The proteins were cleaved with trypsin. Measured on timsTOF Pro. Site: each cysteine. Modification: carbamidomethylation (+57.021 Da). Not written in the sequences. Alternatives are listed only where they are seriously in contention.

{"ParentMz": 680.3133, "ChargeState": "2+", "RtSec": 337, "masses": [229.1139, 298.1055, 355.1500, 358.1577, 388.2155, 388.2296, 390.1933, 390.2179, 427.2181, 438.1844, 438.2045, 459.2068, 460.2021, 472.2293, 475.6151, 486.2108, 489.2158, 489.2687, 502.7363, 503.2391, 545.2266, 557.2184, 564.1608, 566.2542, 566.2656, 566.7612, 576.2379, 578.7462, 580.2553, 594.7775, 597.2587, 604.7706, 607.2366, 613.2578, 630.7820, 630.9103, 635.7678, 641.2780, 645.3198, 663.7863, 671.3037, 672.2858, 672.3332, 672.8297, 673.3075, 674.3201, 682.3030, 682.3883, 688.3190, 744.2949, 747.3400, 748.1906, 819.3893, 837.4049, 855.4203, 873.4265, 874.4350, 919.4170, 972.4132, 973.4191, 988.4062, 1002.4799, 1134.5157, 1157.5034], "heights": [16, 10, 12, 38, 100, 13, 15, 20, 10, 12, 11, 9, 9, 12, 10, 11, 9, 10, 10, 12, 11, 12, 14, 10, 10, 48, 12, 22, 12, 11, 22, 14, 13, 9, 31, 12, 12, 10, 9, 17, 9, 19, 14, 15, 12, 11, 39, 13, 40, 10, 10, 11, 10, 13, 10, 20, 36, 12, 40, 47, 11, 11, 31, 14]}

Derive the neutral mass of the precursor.
1358.612 Da = 2 × (m/z − 1.00728).

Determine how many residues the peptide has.
Its length is 13 residues.

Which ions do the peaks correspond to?
388.2155 y4
503.2391 y5
688.3190 y7
873.4265 y9
1002.4799 y10
566.2656 y11 2+
630.7820 y12 2+
229.1139 b2
358.1577 b3
972.4132 b9
578.7462 b11 2+
486.2108 y5-NH3
671.3037 y7-NH3
855.4203 y9-H2O
973.4191 b9 isotope

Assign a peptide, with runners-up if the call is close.
VEEEGKGQDPSGK
Estimated confidence: very high

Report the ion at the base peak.
The ion observed at m/z 388.2155 is y4. It represents the last 4 residues (PSGK), charge 1+.